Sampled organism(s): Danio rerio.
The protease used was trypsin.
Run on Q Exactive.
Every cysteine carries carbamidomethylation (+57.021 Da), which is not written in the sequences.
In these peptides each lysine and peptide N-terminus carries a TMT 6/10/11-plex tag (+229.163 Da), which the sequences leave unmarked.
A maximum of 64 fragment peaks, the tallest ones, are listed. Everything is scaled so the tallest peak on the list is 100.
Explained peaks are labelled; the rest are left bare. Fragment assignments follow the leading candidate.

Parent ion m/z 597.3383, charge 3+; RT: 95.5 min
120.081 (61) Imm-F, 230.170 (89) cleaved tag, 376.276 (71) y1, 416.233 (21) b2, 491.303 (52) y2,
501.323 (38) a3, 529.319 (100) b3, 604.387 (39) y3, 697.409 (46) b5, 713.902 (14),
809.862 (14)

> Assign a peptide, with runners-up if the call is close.
1) EGIPALDNFLDK (99%)

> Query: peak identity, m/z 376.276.
The peak at m/z 376.276 is assigned to y1, which represents the last residue (K), charge 1+.

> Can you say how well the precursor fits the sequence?
Taking 597.3415 as the calculated m/z, the error equals -5.4 ppm.

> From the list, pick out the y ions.
y1, y2 and y3.